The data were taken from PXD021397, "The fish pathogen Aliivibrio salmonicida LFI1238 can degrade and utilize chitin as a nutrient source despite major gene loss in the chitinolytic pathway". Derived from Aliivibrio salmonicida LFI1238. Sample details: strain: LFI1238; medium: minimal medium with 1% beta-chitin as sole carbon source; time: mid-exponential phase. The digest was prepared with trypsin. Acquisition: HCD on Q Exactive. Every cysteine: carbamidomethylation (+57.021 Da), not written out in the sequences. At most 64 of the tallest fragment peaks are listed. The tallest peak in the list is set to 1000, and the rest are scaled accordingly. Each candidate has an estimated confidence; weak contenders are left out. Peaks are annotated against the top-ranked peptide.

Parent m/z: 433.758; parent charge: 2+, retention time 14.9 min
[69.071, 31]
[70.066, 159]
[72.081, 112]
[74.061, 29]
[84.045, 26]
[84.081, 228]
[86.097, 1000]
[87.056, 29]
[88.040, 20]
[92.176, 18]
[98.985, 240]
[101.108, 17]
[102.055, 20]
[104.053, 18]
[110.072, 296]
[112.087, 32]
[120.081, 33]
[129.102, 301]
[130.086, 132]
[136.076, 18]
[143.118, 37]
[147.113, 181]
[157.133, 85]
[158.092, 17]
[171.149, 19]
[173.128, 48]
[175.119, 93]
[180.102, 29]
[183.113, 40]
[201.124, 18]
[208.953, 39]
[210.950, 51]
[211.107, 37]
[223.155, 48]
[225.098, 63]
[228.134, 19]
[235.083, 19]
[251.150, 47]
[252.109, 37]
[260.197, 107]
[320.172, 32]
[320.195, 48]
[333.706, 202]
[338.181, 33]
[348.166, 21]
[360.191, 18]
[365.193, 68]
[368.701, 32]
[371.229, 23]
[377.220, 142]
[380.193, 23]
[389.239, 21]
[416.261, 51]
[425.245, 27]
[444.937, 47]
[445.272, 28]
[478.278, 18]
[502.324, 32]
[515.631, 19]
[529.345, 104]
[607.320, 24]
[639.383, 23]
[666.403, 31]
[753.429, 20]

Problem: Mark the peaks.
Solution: 147.113 = y1, 260.197 = y2, 389.239 = y3, 502.324 = y4, 639.383 = y5, 320.195 = y5^2, 753.429 = y6, 377.220 = y6^2, 228.134 = b2, 365.193 = b3, 478.278 = b4, 607.320 = b5, 129.102 = y1-18, 130.086 = y1-17, 371.229 = y3-18, 368.701 = y6-17^2, 211.107 = b2-17, 348.166 = b3-17, 425.245 = precursor-17^2, 223.155 = int HI-28, 251.150 = int HI, 252.109 = int NH, 380.193 = int HIE, 84.045 = immonium E-18, 84.081 = immonium K-17, 86.097 = immonium L/I, 87.056 = immonium N, 101.108 = immonium K, 102.055 = immonium E, 110.072 = immonium H

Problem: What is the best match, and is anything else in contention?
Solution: INHIELK
Estimated probability: 0.99